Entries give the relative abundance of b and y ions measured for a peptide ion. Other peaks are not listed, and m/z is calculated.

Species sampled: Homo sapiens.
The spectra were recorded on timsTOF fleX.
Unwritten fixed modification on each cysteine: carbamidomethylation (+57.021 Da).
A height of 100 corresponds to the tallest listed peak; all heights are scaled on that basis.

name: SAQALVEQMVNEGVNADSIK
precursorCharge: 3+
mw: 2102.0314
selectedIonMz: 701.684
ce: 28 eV
moz: [358.172, 462.256, 466.738, 471.256, 523.759, 533.293, 570.325, 573.293, 647.336, 699.367, 702.843, 746.404, 767.364, 803.426, 816.898, 827.426, 908.959, 932.468, 958.466, 972.988, 1008.507, 1046.511, 1057.535, 1145.580, 1171.578]
I: [64, 48, 44, 54, 37, 42, 65, 67, 70, 55, 63, 65, 65, 48, 75, 61, 100, 68, 74, 71, 31, 34, 24, 71, 63]
ann: ["b4", "y4", "y9^2", "b5", "y10^2", "y5", "b6", "y11^2", "y6", "b7", "y13^2", "y7", "y14^2", "y8", "y15^2", "b8", "y17^2", "y9", "b9", "y18^2", "y19^2", "y10", "b10", "y11", "b11"]

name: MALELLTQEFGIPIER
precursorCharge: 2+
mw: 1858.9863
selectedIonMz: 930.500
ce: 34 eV
moz: [304.162, 417.246, 445.212, 514.298, 558.296, 627.382, 671.380, 684.404, 772.427, 831.472, 900.486, 960.515, 1029.529, 1088.573, 1176.597, 1189.621, 1233.618, 1302.705, 1346.702, 1415.789]
I: [38, 27, 18, 100, 18, 7, 20, 17, 5, 14, 9, 18, 14, 14, 17, 23, 26, 10, 18, 12]
ann: ["y2", "y3", "b4", "y4", "b5", "y5", "b6", "y6", "b7", "y7", "b8", "y8", "b9", "y9", "b10", "y10", "b11", "y11", "b12", "y12"]

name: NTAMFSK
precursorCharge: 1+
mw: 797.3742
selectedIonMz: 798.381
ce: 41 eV
moz: [216.098, 287.135, 381.213, 418.175, 512.254, 565.244, 583.291, 652.276, 684.339]
I: [100, 52, 53, 53, 57, 39, 15, 21, 20]
ann: ["b2", "b3", "y3", "b4", "y4", "b5", "y5", "b6", "y6"]

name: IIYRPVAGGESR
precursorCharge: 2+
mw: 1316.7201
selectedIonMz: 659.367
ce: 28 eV
moz: [262.151, 546.340, 576.274, 772.395, 1056.584, 1143.616]
I: [67, 99, 68, 35, 100, 33]
ann: ["y2", "b4", "y6", "y8", "b10", "b11"]

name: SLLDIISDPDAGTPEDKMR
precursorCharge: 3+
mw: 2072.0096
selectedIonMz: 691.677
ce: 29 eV
moz: [201.123, 314.207, 388.192, 429.234, 434.254, 438.716, 467.227, 542.318, 549.281, 560.259, 608.785, 655.403, 666.298, 678.324, 709.814, 742.435, 766.357, 775.377, 822.898, 876.424, 880.412, 933.446, 936.954, 993.496, 1004.483, 1216.563, 1418.622]
I: [34, 44, 27, 31, 18, 44, 34, 41, 22, 18, 45, 17, 48, 29, 100, 4, 71, 21, 23, 22, 52, 27, 62, 17, 9, 24, 8]
ann: ["b2", "b3", "y6^2", "b4", "y3", "y7^2", "y8^2", "b5", "y4", "y10^2", "y11^2", "b6", "y12^2", "y5", "y13^2", "b7", "y14^2", "y6", "y15^2", "y7", "y16^2", "y8", "y17^2", "y18^2", "y9", "y11", "y13"]

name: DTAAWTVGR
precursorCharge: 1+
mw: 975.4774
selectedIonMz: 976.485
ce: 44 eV
moz: [359.156, 646.283, 745.352, 760.410, 861.458]
I: [91, 100, 67, 50, 32]
ann: ["b4", "b6", "b7", "y7", "y8"]

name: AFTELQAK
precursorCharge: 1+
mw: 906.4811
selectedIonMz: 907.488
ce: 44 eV
moz: [346.208, 459.293, 562.287, 588.335, 689.383, 690.346, 761.383]
I: [27, 56, 100, 38, 54, 73, 78]
ann: ["y3", "y4", "b5", "y5", "y6", "b6", "b7"]

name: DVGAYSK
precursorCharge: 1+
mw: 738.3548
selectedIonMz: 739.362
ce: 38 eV
moz: [215.103, 272.124, 343.161, 397.208, 468.245, 506.225, 525.267, 593.257, 624.335]
I: [51, 11, 80, 84, 65, 15, 74, 71, 100]
ann: ["b2", "b3", "b4", "y3", "y4", "b5", "y5", "b6", "y6"]

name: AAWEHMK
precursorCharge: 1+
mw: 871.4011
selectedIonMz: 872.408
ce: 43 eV
moz: [329.161, 415.212, 544.255, 595.262, 726.303, 730.334, 801.371]
I: [53, 58, 40, 46, 100, 48, 11]
ann: ["b3", "y3", "y4", "b5", "b6", "y5", "y6"]

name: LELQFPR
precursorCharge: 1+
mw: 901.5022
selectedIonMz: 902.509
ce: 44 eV
moz: [356.218, 484.277, 631.345, 660.383, 728.398]
I: [100, 67, 12, 65, 51]
ann: ["b3", "b4", "b5", "y5", "b6"]

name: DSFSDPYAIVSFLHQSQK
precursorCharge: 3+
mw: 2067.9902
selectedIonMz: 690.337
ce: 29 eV
moz: [350.135, 437.167, 490.262, 537.291, 552.194, 627.321, 710.883, 759.409, 816.923, 860.439, 883.347, 887.473, 933.973, 974.505, 1073.574, 1186.658, 1257.695]
I: [67, 40, 58, 51, 14, 14, 30, 56, 73, 100, 20, 27, 44, 32, 15, 36, 6]
ann: ["b3", "b4", "y4", "y9^2", "b5", "y5", "y12^2", "y13^2", "y14^2", "y15^2", "b8", "y7", "y16^2", "y8", "y9", "y10", "y11"]

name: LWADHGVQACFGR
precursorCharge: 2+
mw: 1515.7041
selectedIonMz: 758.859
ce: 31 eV
moz: [379.209, 486.235, 623.294, 680.315, 738.335, 779.383, 837.404, 894.425, 907.442, 978.479, 1031.484, 1285.578]
I: [27, 36, 43, 39, 42, 100, 10, 31, 46, 28, 44, 45]
ann: ["y3", "b4", "b5", "b6", "y6", "b7", "y7", "y8", "b8", "b9", "y9", "b11"]

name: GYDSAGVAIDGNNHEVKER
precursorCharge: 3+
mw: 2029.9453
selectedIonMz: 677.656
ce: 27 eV
moz: [423.151, 494.188, 541.771, 551.210, 599.284, 650.278, 655.826, 691.345, 721.315, 740.879, 769.390, 804.908, 848.424, 905.938, 949.426, 1197.561]
I: [29, 47, 100, 35, 88, 90, 11, 52, 42, 53, 56, 79, 65, 63, 22, 31]
ann: ["b4", "b5", "y9^2", "b6", "y10^2", "b7", "y11^2", "y12^2", "b8", "y13^2", "y14^2", "y15^2", "y16^2", "y17^2", "b10", "y10"]